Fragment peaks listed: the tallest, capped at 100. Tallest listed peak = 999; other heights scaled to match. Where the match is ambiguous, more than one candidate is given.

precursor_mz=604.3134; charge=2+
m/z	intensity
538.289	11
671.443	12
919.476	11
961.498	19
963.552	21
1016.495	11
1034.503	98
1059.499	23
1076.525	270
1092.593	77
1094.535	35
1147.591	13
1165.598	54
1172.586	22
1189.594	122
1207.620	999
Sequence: DEYERARRL
Reliability: very high
Runners-up: none found
Chemical formula: C50H82N18O17 | Monoisotopic mass: 1206.6105 Da | Matched intensity: 79% | Bonds covered: 4 of 8 | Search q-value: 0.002 | Protein match: Pre-mRNA-processing factor 6 (PRPF6, O94906) | Residues: 656-664
Assigned peaks: {"y8-NH3++": 538.29, "y5": 671.44, "y7": 963.55, "b8-NH3": 1059.50, "b8": 1076.53, "y8": 1092.59, "p": 1207.62}

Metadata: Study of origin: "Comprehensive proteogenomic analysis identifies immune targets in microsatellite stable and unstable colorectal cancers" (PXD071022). This one is from Homo sapiens. Keep in mind that nobody digested this sample with a protease before measuring it. Recorded on Orbitrap Ascend.